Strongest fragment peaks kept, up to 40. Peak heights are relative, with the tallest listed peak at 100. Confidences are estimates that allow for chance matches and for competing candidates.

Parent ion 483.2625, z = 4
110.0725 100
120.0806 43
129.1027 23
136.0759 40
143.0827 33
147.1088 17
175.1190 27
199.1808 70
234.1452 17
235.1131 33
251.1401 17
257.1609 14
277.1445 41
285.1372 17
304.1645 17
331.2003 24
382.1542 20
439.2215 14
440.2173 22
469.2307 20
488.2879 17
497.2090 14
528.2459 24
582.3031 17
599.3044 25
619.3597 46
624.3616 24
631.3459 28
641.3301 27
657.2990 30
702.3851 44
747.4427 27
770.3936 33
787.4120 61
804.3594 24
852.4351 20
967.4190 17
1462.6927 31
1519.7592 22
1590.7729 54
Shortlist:
1. LILAANRDEFYHRPSK, probability 0.90
Elemental formula: C87H136N26O24
Precursor mass error: -0.6 ppm
Matched intensity: 49%
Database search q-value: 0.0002
Taxon: Oryctolagus cuniculus
Order taken from the database: A5-F10, H12-R13, S15-K16
Marked peaks:
- 110.0725: Imm-H
- 120.0806: Imm-F
- 129.1027: y1-H2O
- 136.0759: Imm-Y
- 143.0827: internal AA
- 199.1808: a2
- 234.1452: y2
- 304.1645: y5-NH3 2+
- 331.2003: y3
- 624.3616: y5
- 770.3936: y6-NH3
- 787.4120: y6
- 852.4351: y14 2+
- 1519.7592: y12
- 1590.7729: y13

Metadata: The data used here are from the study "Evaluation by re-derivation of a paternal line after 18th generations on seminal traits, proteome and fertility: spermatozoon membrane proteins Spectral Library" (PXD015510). The origin of the sample is Oryctolagus cuniculus cuniculus. Conditions of this sample: strain: paternal line R; material: spermatozoa. enzyme=trypsin. What were the spectra measured on? TripleTOF 5600.